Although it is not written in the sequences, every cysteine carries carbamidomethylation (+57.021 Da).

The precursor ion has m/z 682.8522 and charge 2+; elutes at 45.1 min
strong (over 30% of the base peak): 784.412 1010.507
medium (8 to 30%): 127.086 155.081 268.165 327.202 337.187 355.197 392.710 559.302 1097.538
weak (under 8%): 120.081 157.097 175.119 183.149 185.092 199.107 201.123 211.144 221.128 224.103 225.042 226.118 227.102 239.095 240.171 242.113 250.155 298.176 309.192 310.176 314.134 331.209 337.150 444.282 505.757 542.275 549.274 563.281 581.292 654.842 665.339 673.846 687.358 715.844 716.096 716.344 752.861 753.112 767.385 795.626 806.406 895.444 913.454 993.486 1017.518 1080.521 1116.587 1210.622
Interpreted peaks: {"175.119": "y1", "331.209": "y3", "559.302": "y5", "687.358": "y6", "784.412": "y7", "392.710": "y7++", "913.454": "y8", "1010.507": "y9", "505.757": "y9++", "1097.538": "y10", "549.274": "y10++", "1210.622": "y11", "155.081": "b2", "268.165": "b3", "355.197": "b4", "581.292": "b6", "806.406": "b8", "542.275": "y5-NH3", "767.385": "y7-NH3", "895.444": "y8-H2O", "993.486": "y9-NH3", "1080.521": "y10-NH3", "250.155": "b3-H2O", "337.187": "b4-H2O", "563.281": "b6-H2O", "127.086": "a2", "240.171": "a3", "327.202": "a4", "673.846": "precursor-H2O++", "157.097": "internal GV", "183.149": "internal PL-CO", "185.092": "internal SP", "199.107": "internal PE-CO", "201.123": "internal LS", "211.144": "internal PL", "226.118": "internal PQ", "227.102": "internal PE", "298.176": "internal PLS", "314.134": "internal SPE"}
Top hit: GPLSPEPQPMGVR
Match probability: 99%
Molecular formula: C59H97N17O18S
Theoretical neutral mass: 1363.6918 Da
Precursor mass error: -1.4 ppm
Intensity explained: 91%
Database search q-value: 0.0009
Organism: Homo sapiens
Cleavage: one end was not made by the enzyme
Order taken from the database: G1-P2, P9-M10, G11-V12

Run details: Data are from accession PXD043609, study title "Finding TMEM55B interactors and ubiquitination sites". The biological source of the sample is Homo sapiens. Experimental condition: strain: U2OS; material: cells; genotype: overexpression of TMEM55B-GFP; extract: GFP immunoprecipitation, gel bands. Proteolytic enzyme: trypsin. MS/MS on Orbitrap Fusion Lumos, fragmentation by HCD.